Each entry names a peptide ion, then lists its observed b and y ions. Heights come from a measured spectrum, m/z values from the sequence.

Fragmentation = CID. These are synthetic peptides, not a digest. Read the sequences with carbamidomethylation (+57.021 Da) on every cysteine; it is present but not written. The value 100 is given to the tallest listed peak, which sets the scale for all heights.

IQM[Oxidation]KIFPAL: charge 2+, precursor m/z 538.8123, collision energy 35
203.14	2	y2
242.15	25	b2
259.14	1	b4^2
300.19	84	y3
344.72	1	y6^2
389.19	7	b3
389.22	7	b6^2
418.24	1	y7^2
437.75	10	b7^2
447.26	32	y4
473.26	100	b8^2
482.27	52	y8^2
517.28	17	b4
560.34	2	y5
630.36	20	b5
688.44	12	y6
777.43	98	b6
835.47	68	y7
874.49	1	b7
945.52	9	b8
963.53	3	y8

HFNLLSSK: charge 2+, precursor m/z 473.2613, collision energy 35
147.11	5	y1
234.14	14	y2
274.18	1	y5^2
285.13	59	b2
313.18	1	b5^2
321.18	26	y3
331.20	1	y6^2
356.69	2	b6^2
399.18	5	b3
400.21	1	b7^2
404.73	1	y7^2
434.26	9	y4
512.26	19	b4
547.34	10	y5
625.35	30	b5
661.39	97	y6
712.38	16	b6
799.41	9	b7
808.46	100	y7

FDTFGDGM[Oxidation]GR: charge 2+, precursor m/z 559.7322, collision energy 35
175.12	1	y1
232.14	2	y2
263.10	10	b2
276.12	1	y5^2
304.63	1	y6^2
364.15	10	b3
378.16	1	y7^2
379.18	1	y3
428.68	16	y8^2
436.20	11	y4
486.20	1	y9^2
511.22	5	b4
551.22	100	y5
568.24	1	b5
608.25	45	y6
683.27	6	b6
740.29	1	b7
755.31	19	y7
856.36	19	y8
887.32	1	b8
944.35	1	b9
971.39	2	y9

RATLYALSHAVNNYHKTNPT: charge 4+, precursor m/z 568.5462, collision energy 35
217.12	18	y2
228.15	1	b2
233.13	1	y6^3
303.17	1	b5^2
325.49	7	y8^3
329.19	2	b3
331.16	3	y3
338.52	4	b9^3
338.69	4	b6^2
349.19	7	y6^2
362.20	1	b10^3
363.51	1	y9^3
395.22	4	b11^3
395.23	4	b7^2
430.72	10	y7^2
432.21	3	y4
433.24	3	b12^3
438.75	8	b8^2
442.28	13	b4
465.90	27	y12^3
471.25	4	b13^3
487.74	7	y8^2
494.91	21	y13^3
507.28	21	b9^2
525.61	17	b14^3
532.60	15	y14^3
542.80	26	b10^2
544.76	10	y9^2
556.28	20	y15^3
560.30	100	y5
571.29	1	b15^3
592.33	20	b11^2
594.29	14	y10^2
605.34	16	b5
610.64	5	y16^3
613.99	14	b16^3
629.81	38	y11^2
647.67	13	b17^3
648.33	11	y17^3
649.35	25	b12^2
676.38	49	b6
682.01	13	y18^3
685.69	95	b18^3
697.36	41	y6
698.34	56	y12^2
705.69	4	y19^3
706.38	73	b13^2
718.04	16	b19^3
741.86	40	y13^2
787.91	28	b14^2
789.46	30	b7
798.40	7	y14^2
833.92	7	y15^2
856.44	6	b15^2
860.43	5	y7
876.49	18	b8
915.45	1	y16^2
920.48	3	b16^2
974.47	1	y8
1013.55	1	b9
1022.52	1	y18^2
1084.59	1	b10
1088.51	1	y9
1183.66	1	b11
1187.58	1	y10
1258.62	1	y11
1711.87	1	b15

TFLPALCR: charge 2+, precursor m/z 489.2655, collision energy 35
175.12	1	y1
249.12	38	b2
260.14	1	y4^2
308.67	6	y5^2
335.15	1	y2
362.21	43	b3
365.21	27	y6^2
438.74	1	y7^2
448.23	2	y3
459.26	1	b4
519.27	2	y4
530.30	1	b5
616.32	100	y5
643.38	1	b6
729.41	32	y6
803.41	1	b7
876.48	1	y7

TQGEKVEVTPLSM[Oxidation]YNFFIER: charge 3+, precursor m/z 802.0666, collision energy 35
230.11	2	b2
287.14	1	b3
304.16	10	y2
322.17	1	b6^2
356.19	2	y5^2
416.18	1	b4
417.25	12	y3
436.23	2	b8^2
486.75	5	b9^2
535.28	4	b10^2
544.27	2	b5
564.31	20	y4
568.27	5	y8^2
591.82	9	b11^2
611.78	19	y9^2
635.34	8	b12^2
643.34	5	b6
668.32	1	y10^2
708.86	25	b13^2
711.38	12	y5
716.85	100	y11^2
767.37	31	y12^2
772.38	8	b7
825.43	22	y6
847.41	12	b15^2
871.45	22	b8
881.43	4	y14^2
920.94	8	b16^2
930.96	3	y15^2
972.50	63	b9
988.49	22	y7
994.48	11	b17^2
995.01	11	y16^2
1051.02	7	b18^2
1059.53	3	y17^2
1069.55	3	b10
1135.52	7	y8
1182.64	10	b11
1222.56	11	y9
1269.67	3	b12
1335.64	3	y10
1432.69	5	y11

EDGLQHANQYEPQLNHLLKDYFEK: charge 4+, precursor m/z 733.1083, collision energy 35
212.12	1	y3^2
245.08	1	b2
276.16	1	y2
277.14	1	y6^3
302.10	1	b3
314.84	1	y7^3
351.16	1	y5^2
352.53	1	y8^3
376.17	1	b7^2
398.22	1	y9^3
415.18	1	b4
415.21	1	y6^2
423.22	1	y3
433.19	1	b8^2
436.23	1	y10^3
473.93	1	y11^3
497.22	1	b9^2
516.61	1	y12^3
528.29	1	y8^2
543.24	1	b5
548.96	37	y13^3
578.75	1	b10^2
586.29	5	y4
591.98	1	y14^3
596.82	1	y9^2
625.62	5	b16^3
643.28	3	b11^2
646.33	2	y15^3
653.84	1	y10^2
663.31	1	b17^3
680.30	1	b6
689.02	1	y16^3
701.31	1	y5
710.39	2	y11^2
750.71	1	y18^3
751.34	1	b7
755.83	1	b13^2
774.41	1	y12^2
782.05	1	b20^3
812.37	1	b14^2
822.94	100	y13^2
829.41	1	y6
865.38	1	b8
869.40	1	b15^2
876.78	1	y21^3
885.43	1	b22^3
887.46	16	y14^2
895.79	8	y22^3
928.44	1	b23^3
937.92	1	b16^2
942.49	1	y7
968.99	13	y15^2
993.44	1	b9
994.47	1	b17^2
1033.02	1	y16^2
1051.01	1	b18^2
1055.58	1	y8
1125.56	1	y18^2
1156.50	1	b10
1172.57	1	b20^2
1192.64	1	y9
1285.54	1	b11
1306.68	1	y10
1314.66	1	y21^2
1419.76	1	y11
1510.66	1	b13

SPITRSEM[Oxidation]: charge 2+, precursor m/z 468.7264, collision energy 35
166.05	24	y1
185.09	18	b2
278.17	1	b5^2
295.10	3	y2
298.18	21	b3
320.14	1	y5^2
376.68	54	y6^2
382.13	11	y3
386.20	7	b7^2
399.22	12	b4
425.21	88	y7^2
538.23	31	y4
555.32	18	b5
639.28	100	y5
642.36	9	b6
752.36	62	y6
771.40	45	b7
849.41	1	y7

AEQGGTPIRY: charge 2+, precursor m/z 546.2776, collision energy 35
182.08	7	y1
201.09	20	b2
325.19	2	y5^2
329.15	22	b3
338.18	44	y2
382.21	1	y7^2
386.17	16	b4
443.19	9	b5
446.24	100	y8^2
451.27	4	y3
455.74	60	b9^2
510.76	5	y9^2
548.32	5	y4
641.29	1	b7
649.37	19	y5
706.39	31	y6
754.37	14	b8
763.41	85	y7
891.47	27	y8
910.47	10	b9
1020.51	1	y9

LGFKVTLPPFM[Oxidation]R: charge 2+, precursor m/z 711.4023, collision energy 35
318.18	2	b3
322.15	1	y2
380.24	1	b7^2
439.23	1	y7^2
446.28	10	b4
469.22	2	y3
477.29	1	b9^2
545.34	22	b5
550.83	1	b10^2
552.82	6	y9^2
566.28	4	y4
624.35	1	b11^2
626.35	4	y10^2
646.39	10	b6
654.86	3	y11^2
663.33	100	y5
759.48	63	b7
776.41	12	y6
856.53	2	b8
877.46	42	y7
953.58	1	b9
976.53	23	y8
1100.65	1	b10
1104.62	1	y9
1247.69	1	b11
1251.69	1	y10
1308.71	1	y11

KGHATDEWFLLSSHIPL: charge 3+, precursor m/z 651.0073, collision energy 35
186.12	1	b2
229.15	8	y2
240.15	1	y4^2
248.14	1	b5^2
323.18	1	b3
327.18	1	y6^2
342.24	1	y3
370.17	1	b7^2
383.73	1	y7^2
394.22	1	b4
440.27	1	y8^2
463.21	1	b8^2
479.30	1	y4
495.27	1	b5
513.80	1	y9^2
536.75	2	b9^2
566.33	2	y5
593.29	9	b10^2
606.84	1	y10^2
610.29	1	b6
653.36	1	y6
671.36	1	y11^2
693.35	4	b12^2
739.34	1	b7
766.45	3	y7
805.39	8	b14^2
861.93	100	b15^2
879.53	1	y8
883.45	1	y15^2
910.46	3	b16^2
925.42	1	b8
1026.60	1	y9
1072.48	1	b9
1185.57	1	b10
1212.68	1	y10
1298.65	1	b11
1341.72	1	y11
1472.72	1	b13

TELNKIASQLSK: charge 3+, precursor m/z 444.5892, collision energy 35
147.11	1	y1
174.12	1	y3^2
231.10	13	b2
234.14	1	y2
238.15	1	y4^2
281.66	1	y5^2
293.66	1	b5^2
317.18	1	y6^2
344.18	1	b3
347.23	1	y3
350.21	2	b6^2
373.72	1	y7^2
385.72	2	b7^2
429.24	1	b8^2
437.77	1	y8^2
458.22	1	b4
475.29	1	y4
493.27	1	b9^2
494.79	6	y9^2
549.81	1	b10^2
551.33	100	y10^2
562.32	8	y5
586.32	3	b5
593.33	1	b11^2
615.86	4	y11^2
633.36	10	y6
699.40	1	b6
746.44	2	y7
770.44	1	b7
857.47	1	b8
874.54	1	y8
985.53	1	b9
988.58	1	y9

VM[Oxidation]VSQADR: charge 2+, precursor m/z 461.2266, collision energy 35
175.12	1	y1
245.12	1	y4^2
247.11	30	b2
288.64	1	y5^2
290.15	1	y2
338.17	1	y6^2
346.18	17	b3
361.18	2	y3
411.69	18	y7^2
433.21	3	b4
489.24	8	y4
561.27	1	b5
576.27	48	y5
632.31	1	b6
675.34	100	y6
747.33	1	b7
822.38	3	y7